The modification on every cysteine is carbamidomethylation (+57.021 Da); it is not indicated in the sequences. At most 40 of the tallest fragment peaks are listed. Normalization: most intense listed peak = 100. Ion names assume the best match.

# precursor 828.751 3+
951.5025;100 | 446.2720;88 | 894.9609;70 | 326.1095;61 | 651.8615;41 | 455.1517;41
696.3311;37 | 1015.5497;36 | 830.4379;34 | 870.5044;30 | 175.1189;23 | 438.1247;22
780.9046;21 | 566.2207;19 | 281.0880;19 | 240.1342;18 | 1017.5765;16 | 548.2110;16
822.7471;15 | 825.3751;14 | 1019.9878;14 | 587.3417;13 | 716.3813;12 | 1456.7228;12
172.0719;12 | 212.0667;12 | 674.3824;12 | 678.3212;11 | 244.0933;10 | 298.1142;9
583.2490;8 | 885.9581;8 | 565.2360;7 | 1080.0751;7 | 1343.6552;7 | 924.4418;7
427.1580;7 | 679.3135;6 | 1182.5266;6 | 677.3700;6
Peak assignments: 175.1189 = y1 +R | 446.2720 = y4 +ASI | 587.3417 = y10++ | 651.8615 = y11++ +E | 716.3813 = y12++ +E | 1182.5266 = b11 | 1019.9878 = b18++ | 870.5044 = y8-H2O | 822.7471 = prec-H2O+++
Potential peptides:
#1 EAPSHFAELAEEERDTLLASIR	60%
Measured neutral mass: 2483.231 Da

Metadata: Species in the dataset: Leishmania tarentolae and Trypanosoma cruzi cruzi. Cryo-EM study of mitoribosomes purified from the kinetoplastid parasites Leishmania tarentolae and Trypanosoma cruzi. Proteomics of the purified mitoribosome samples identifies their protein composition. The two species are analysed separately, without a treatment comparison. The enzyme used for digestion was trypsin. Fragment spectra were generated by HCD and measured on Q Exactive.